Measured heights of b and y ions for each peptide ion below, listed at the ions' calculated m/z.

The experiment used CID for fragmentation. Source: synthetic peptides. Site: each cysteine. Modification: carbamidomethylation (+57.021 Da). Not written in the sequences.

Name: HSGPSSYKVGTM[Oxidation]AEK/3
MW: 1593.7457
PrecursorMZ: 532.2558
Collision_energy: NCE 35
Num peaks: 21
225.098 17 b2
376.186 13 y7^2+
440.234 13 y8^2+
466.204 3 b5
472.235 37 b9^2+
494.228 10 y4
500.746 3 b10^2+
521.766 3 y9^2+
553.237 7 b6
595.276 7 y5
624.788 3 b12^2+
652.297 67 y6
657.324 3 y12^2+
660.306 3 b13^2+
685.835 67 y13^2+
716.300 50 b7
724.827 27 b14^2+
729.351 100 y14^2+
751.365 67 y7
844.395 17 b8
879.460 7 y8

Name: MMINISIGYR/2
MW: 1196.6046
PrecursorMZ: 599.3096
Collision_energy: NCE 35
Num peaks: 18
175.119 3 y1
263.088 35 b2
338.182 9 y2
376.172 27 b3
395.204 100 y3
468.269 20 y8^2+
490.215 33 b4
508.288 59 y4
533.789 11 y9^2+
595.320 38 y5
690.331 24 b6
708.404 40 y6
803.415 35 b7
822.447 96 y7
860.437 5 b8
935.531 95 y8
1023.500 8 b9
1066.571 10 y9

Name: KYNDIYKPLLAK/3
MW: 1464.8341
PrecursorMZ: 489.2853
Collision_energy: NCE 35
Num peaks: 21
147.113 2 y1
218.150 2 y2
271.189 6 y5^2+
292.166 3 b2
331.234 2 y3
335.237 2 y6^2+
416.768 4 y7^2+
444.318 2 y4
473.310 34 y8^2+
521.235 12 b4
530.824 1 y9^2+
541.371 31 y5
568.311 2 b9^2+
587.845 7 y10^2+
624.853 2 b10^2+
634.320 6 b5
660.372 11 b11^2+
669.466 100 y6
797.383 13 b6
832.529 5 y7
925.478 3 b7

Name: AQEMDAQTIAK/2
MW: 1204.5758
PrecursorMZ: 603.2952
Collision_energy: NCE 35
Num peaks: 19
200.103 20 b2
218.150 8 y2
329.146 16 b3
331.234 3 y3
432.282 12 y4
460.186 8 b4
503.747 2 y9^2+
560.340 9 y5
567.777 6 y10^2+
575.213 11 b5
631.377 12 y6
646.250 4 b6
746.404 34 y7
774.309 8 b7
875.356 3 b8
877.445 47 y8
988.440 14 b9
1006.487 100 y9
1059.478 6 b10

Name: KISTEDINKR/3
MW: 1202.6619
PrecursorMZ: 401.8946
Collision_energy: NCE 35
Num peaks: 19
175.119 4 y1
209.132 3 y3^2+
242.186 2 b2
265.674 35 y4^2+
303.214 6 y2
323.188 33 y5^2+
387.709 3 y6^2+
417.257 18 y3
430.266 2 b4
438.233 7 y7^2+
481.749 100 y8^2+
515.282 2 b9^2+
530.341 6 y4
538.291 86 y9^2+
559.309 4 b5
645.368 4 y5
674.336 13 b6
774.410 2 y6
875.458 1 y7

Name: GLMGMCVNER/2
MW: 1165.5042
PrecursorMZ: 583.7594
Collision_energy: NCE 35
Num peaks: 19
175.119 1 y1
302.153 4 b3
304.162 4 y2
359.175 4 b4
404.676 2 y6^2+
418.204 17 y3
433.186 1 y7^2+
490.215 22 b5
498.707 100 y8^2+
517.273 10 y4
555.249 3 y9^2+
650.246 5 b6
677.304 43 y5
749.314 11 b7
808.344 15 y6
863.357 2 b8
865.365 53 y7
992.400 3 b9
996.406 10 y8

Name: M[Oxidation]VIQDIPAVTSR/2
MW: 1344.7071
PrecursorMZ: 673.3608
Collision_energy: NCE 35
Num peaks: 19
247.111 10 b2
262.151 3 y2
360.195 27 b3
363.199 21 y3
462.267 4 y4
488.254 7 b4
493.767 3 y9^2+
533.304 2 y5
550.309 5 y10^2+
603.281 13 b5
630.357 100 y6
716.365 35 b6
743.441 17 y7
858.468 31 y8
884.455 2 b8
983.523 17 b9
986.527 53 y9
1084.571 3 b10
1099.611 28 y10

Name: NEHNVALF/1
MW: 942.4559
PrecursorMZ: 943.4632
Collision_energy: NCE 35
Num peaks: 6
381.152 4 b3
495.195 13 b4
594.263 36 b5
665.300 46 b6
700.378 20 y6
778.384 100 b7